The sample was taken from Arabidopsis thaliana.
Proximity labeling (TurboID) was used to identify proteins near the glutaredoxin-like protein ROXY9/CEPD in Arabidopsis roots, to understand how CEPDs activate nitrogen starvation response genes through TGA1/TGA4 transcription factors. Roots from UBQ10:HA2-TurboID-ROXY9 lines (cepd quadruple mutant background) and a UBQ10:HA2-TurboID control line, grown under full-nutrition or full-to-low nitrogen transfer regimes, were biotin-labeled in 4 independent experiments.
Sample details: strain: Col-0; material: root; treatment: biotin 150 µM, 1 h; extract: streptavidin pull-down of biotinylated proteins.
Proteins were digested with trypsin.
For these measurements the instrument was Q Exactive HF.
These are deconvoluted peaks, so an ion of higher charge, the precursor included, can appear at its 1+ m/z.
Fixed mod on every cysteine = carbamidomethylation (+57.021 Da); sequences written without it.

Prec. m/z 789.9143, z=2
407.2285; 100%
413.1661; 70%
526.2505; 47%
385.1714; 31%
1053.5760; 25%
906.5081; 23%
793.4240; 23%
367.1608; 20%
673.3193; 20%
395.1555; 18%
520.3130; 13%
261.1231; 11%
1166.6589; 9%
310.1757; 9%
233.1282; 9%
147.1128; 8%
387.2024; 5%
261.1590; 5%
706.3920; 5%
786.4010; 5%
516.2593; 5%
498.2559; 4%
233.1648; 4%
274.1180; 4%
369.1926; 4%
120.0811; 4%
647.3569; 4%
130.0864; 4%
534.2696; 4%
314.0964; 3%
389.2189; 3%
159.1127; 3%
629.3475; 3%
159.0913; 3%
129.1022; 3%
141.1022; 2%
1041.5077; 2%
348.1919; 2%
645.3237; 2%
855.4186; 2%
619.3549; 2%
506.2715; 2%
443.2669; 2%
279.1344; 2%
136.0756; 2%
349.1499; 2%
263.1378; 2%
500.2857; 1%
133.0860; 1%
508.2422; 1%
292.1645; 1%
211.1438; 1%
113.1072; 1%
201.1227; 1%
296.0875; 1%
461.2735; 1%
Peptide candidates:
1) [Gln->pyro-Glu]-QDSVLFLSWIPYK [0.99]
Modifications: cyclisation to pyroglutamate on the N-terminus
Elemental formula: C78H111N15O20
Precursor mass error: +0.7 ppm
Share of listed intensity explained: 91%
Bonds covered: 10 of 12
Neutral mass: 1577.814 Da
Assignments:
- imm F, 120.0811
- y(1)-H2O, 129.1022
- y(1)-NH3, 130.0864
- imm Y, 136.0756
- y(1), 147.1128
- imm W, 159.0913
- internal-LS, 201.1227
- internal-IP, 211.1438
- internal-PY-CO, 233.1282
- internal-LF-CO, 233.1648
- internal-PY, 261.1231
- internal-LF, 261.1590
- internal-SW, 274.1180
- y(2)-H2O, 292.1645
- b(3)-H2O, 296.0875
- y(2), 310.1757
- b(3), 314.0964
- internal-FLS, 348.1919
- internal-LSW-H2O, 369.1926
- a(4), 385.1714
- internal-LSW, 387.2024
- y(3)-H2O, 389.2189
- b(4)-H2O, 395.1555
- y(3), 407.2285
- b(4), 413.1661
- internal-LFLS, 461.2735
- a(5), 498.2559
- internal-LSWI, 500.2857
- b(5)-H2O, 508.2422
- y(4), 520.3130
- b(5), 526.2505
- internal-FLSW, 534.2696
- a(6), 645.3237
- b(6), 673.3193
- y(5), 706.3920
- b(7), 786.4010
- y(6), 793.4240
- b(8)-H2O, 855.4186
- y(7), 906.5081
- b(9)-H2O, 1041.5077
- y(8), 1053.5760
- y(9), 1166.6589